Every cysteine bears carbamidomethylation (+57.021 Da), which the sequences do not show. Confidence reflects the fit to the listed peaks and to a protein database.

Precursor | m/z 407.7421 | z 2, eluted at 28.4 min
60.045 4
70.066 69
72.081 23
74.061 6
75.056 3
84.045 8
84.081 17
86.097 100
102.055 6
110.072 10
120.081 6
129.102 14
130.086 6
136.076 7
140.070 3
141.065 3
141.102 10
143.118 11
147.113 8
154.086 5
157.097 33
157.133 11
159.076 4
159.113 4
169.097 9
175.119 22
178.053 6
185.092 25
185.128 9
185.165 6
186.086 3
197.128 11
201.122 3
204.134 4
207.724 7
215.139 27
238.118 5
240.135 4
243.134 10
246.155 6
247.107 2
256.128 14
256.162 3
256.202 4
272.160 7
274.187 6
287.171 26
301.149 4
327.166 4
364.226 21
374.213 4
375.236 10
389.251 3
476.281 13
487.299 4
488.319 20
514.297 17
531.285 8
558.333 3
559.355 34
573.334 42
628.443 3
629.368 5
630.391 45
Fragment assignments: 175.119 y1 +R, 274.187 y2 +V, 375.236 y3 +T, 488.319 y4 +L, 559.355 y5 +A, 630.391 y6 +A, 364.226 y7^2+ +P, 185.092 b2 +SP, 256.128 b3 +A, 327.166 b4 +A, 238.118 b3-H2O, 60.045 a1, 157.097 a2, 141.102 PA-CO internal, 157.133 AL-CO internal, 169.097 PA internal, 185.128 AL internal, 197.128 LT-H2O internal, 201.122 TV internal, 215.139 LT internal, 240.135 PAA internal, 70.066 immonium P, 72.081 immonium V, 74.061 immonium T, 86.097 immonium L/I
Possible peptides:
#1 SPAALTVR (99%)
Mods: none | Cleavages seen: 7 of 7 | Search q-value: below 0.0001 | Measured neutral mass: 813.470 Da | Order not fixed by the main ion series: none

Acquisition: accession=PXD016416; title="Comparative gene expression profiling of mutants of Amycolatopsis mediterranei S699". Source species: Amycolatopsis mediterranei S699. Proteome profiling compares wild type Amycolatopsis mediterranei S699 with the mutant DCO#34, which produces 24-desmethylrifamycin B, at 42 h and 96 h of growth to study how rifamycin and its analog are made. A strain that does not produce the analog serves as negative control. Conditions of this sample: material: cells. Peptides were generated by digestion with trypsin. The peptides were measured on Q Exactive.